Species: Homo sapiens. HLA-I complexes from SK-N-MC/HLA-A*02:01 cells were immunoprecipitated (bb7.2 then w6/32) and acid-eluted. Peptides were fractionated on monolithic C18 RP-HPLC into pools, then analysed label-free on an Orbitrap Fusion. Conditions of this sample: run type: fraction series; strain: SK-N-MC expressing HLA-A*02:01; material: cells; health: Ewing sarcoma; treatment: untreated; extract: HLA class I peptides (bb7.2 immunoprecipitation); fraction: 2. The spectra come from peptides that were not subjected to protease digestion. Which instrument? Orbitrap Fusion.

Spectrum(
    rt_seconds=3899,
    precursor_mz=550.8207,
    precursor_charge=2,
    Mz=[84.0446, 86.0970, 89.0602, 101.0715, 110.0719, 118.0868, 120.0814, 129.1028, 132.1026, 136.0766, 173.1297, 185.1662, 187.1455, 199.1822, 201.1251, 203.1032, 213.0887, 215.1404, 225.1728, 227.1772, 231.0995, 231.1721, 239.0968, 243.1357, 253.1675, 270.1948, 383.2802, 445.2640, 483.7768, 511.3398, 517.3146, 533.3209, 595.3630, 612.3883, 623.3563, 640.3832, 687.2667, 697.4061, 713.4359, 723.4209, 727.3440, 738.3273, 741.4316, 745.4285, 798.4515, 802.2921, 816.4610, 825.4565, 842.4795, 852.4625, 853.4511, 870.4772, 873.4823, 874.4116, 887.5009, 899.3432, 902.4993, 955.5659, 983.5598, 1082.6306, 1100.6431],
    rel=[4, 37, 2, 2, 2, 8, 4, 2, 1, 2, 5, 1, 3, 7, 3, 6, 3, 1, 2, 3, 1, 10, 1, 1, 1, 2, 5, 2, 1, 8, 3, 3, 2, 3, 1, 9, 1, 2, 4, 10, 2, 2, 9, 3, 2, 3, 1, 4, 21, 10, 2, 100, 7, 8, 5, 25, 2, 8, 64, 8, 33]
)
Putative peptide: RLLQETELV
Assignment confidence: 99%
Also possible: none close
Precursor mass error: +2.8 ppm
Explained intensity: 77%
Taxon: Homo sapiens
Neutral mass: 1099.627 Da
Residues the ladder does not order: R1-L2
Peak labels: 870.4772 b7, 983.5598 b8, 86.0970 L/I immonium, 1100.6431 precursor, 842.4795 a7, 852.4625 b7-H2O, 723.4209 b6-H2O, 231.1721 y2, 640.3832 b5, 741.4316 b6, 118.0868 y1, 955.5659 a8, 511.3398 b4, 199.1822 LL-CO internal, 203.1032 ET-CO internal, 383.2802 b3, 713.4359 a6, 84.0446 E-H2O immonium, 227.1772 LL internal, 612.3883 a5, 213.0887 ET-H2O internal, 101.0715 Q immonium, 853.4511 b7-NH3, 270.1948 b2, 623.3563 b5-NH3, 215.1404 EL-CO internal, 243.1357 EL internal, 231.0995 ET internal, 253.1675 b2-NH3